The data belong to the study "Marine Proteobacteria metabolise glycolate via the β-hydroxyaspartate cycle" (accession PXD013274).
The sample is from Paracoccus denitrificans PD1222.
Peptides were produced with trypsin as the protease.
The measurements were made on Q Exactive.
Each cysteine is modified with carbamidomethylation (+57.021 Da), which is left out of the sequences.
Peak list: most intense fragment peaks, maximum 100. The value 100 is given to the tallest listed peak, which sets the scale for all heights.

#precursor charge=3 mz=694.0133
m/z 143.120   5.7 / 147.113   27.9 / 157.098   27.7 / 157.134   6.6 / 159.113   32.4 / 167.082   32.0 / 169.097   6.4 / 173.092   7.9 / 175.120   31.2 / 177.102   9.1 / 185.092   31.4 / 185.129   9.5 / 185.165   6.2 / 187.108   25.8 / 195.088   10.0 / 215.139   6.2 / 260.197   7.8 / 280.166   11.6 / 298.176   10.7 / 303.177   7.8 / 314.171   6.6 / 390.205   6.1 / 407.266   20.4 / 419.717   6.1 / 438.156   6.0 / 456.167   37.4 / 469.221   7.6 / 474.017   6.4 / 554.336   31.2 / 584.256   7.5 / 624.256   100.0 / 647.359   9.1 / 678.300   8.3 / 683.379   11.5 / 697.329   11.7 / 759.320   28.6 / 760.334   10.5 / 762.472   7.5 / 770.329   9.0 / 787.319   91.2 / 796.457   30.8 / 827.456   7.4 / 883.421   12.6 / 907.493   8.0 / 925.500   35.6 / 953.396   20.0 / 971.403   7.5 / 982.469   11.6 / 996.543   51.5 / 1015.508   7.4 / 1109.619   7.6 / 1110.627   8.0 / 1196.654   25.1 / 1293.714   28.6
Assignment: HGCTPAYPSLAELEFFLK (confidence 99%)
Formula: C97H142N22O27S
Mass error: +2.2 ppm
Bonds covered: 14 of 17
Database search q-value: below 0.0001
Source protein: 5-dehydro-2-deoxygluconokinase (Pden_1676, A1B2M9)
Species: Paracoccus denitrificans
Precursor neutral mass: 2079.018 Da
Identified fragments: y1 at 147.113 | PS-CO internal at 157.098 | LA-CO internal at 157.134 | PS-H2O internal at 167.082 | PA internal at 169.097 | PS internal at 185.092 | LA internal at 185.129 | b2 at 195.088 | y2 at 260.197 | PSL-H2O internal at 280.166 | PSL internal at 298.176 | LAE internal at 314.171 | LEF internal at 390.205 | y3 at 407.266 | b4-H2O at 438.156 | b4 at 456.167 | y4 at 554.336 | b6 at 624.256 | y11^2 at 647.359 | y5 at 683.379 | a7 at 759.320 | b7 at 787.319 | y6 at 796.457 | y7-H2O at 907.493 | y7 at 925.500 | b9-H2O at 953.396 | b9 at 971.403 | y8 at 996.543 | y9 at 1109.619 | y9 iso1 at 1110.627 | y10 at 1196.654 | y11 at 1293.714